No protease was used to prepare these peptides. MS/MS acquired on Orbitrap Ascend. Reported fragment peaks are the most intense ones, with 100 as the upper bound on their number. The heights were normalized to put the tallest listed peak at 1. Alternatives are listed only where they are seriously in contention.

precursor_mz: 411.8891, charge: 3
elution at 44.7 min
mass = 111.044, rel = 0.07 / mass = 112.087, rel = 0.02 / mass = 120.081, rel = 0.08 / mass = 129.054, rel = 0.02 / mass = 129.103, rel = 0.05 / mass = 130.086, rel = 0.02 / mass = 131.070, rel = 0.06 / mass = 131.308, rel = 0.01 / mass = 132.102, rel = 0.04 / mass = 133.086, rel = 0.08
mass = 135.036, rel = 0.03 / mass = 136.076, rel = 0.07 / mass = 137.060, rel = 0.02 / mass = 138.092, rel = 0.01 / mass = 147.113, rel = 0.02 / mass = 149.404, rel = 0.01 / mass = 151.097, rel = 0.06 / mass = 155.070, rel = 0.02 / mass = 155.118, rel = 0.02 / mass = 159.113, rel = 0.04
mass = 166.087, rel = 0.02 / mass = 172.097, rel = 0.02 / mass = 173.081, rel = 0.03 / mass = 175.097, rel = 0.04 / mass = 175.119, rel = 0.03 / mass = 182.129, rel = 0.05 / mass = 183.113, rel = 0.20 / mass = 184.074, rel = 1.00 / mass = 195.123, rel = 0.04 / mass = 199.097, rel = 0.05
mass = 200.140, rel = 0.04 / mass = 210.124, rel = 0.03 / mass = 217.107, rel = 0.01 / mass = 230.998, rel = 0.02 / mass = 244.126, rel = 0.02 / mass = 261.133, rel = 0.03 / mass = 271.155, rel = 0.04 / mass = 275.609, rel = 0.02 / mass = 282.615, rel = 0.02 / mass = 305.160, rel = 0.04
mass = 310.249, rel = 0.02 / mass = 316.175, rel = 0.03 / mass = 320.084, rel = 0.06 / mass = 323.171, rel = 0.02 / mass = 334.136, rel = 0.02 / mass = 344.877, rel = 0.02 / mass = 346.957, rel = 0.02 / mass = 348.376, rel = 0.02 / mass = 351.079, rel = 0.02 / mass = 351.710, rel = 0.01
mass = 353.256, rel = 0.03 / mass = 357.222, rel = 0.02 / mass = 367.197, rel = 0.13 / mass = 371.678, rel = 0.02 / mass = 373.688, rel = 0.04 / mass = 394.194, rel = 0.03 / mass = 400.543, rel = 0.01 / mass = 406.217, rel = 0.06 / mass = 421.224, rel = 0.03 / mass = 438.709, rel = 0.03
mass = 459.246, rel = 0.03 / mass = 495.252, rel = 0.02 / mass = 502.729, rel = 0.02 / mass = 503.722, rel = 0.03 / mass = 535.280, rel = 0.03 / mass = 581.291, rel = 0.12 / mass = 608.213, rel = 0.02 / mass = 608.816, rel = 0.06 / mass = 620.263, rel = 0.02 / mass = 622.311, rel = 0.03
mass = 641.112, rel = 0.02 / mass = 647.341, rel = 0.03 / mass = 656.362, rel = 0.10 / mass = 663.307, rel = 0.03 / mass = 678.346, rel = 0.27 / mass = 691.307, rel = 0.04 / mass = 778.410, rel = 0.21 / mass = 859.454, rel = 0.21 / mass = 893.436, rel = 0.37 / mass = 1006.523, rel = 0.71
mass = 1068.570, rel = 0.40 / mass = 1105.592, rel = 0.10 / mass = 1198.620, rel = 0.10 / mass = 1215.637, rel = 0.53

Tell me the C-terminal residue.
Phenylalanine, i.e. F.

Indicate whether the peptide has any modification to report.
The answer is no.

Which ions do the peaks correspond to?
166.087 is y1 +F | 459.246 is y3 +HR | 622.311 is y4 +Y | 778.410 is y5 +R | 893.436 is y6 +D | 1006.523 is y7 +L | 1105.592 is y8 +V | 1068.570 is b8 | 305.160 is y2-NH3 | 438.709 is y6-NH3^2 | 495.252 is y7-NH3^2 | 210.124 is b2-H2O | 200.140 is a2 | 406.217 is precursor-NH3^3 | 112.087 is immonium R-NH3 | 120.081 is immonium F | 136.076 is immonium Y

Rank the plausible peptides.
QVLDRYHRF (99%)

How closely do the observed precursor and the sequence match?
The calculated m/z equals 411.8878; accordingly, the error equals +3.3 ppm.

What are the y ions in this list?
y1, y3, y4, y5, y6, y7 and y8.

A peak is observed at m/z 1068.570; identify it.
Assignment for m/z 1068.570: b8, i.e. the first 8 residues (QVLDRYHR), charge 1+.

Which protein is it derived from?
Spectrin alpha chain, non-erythrocytic 1 (SPTAN1, Q13813), residues 21 to 29.